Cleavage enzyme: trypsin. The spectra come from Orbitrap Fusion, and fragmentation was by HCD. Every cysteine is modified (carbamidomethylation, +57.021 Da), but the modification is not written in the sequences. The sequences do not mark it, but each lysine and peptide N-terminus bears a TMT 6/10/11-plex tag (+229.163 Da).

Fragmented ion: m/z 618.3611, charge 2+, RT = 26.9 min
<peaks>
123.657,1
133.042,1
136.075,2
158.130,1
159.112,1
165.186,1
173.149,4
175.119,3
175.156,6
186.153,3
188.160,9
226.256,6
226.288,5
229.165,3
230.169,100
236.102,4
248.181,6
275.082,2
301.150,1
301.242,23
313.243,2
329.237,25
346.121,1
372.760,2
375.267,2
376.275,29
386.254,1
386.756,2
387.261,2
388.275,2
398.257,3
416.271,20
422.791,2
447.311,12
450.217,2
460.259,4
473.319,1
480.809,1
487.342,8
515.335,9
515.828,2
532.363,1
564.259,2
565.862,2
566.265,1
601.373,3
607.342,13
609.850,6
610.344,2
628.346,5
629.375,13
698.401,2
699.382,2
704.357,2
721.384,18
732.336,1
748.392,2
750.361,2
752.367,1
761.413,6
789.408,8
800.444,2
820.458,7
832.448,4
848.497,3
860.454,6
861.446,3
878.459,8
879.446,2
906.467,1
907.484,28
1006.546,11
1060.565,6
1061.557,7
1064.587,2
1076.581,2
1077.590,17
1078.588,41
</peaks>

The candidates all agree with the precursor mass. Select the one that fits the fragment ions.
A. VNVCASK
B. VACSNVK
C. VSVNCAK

VSVNCAK, labeled C. Matching the b and y ions to the spectrum gives 4 for A, 4 for B and 12 for C.

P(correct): 99%
Interpreted peaks:
133.042	immonium C(cam)
230.169	tag ion
275.082	internal-NC
301.150	internal-SVN
301.242	a1
329.237	b1
376.275	y1
388.275	a2
398.257	b2-H2O
416.271	b2
447.311	y2
487.342	a3
515.335	b3
607.342	y3
609.850	precursor-NH3++
629.375	b4
704.357	y4-NH3
721.384	y4
761.413	a5
789.408	b5
820.458	y5
832.448	a6
860.454	b6
907.484	y6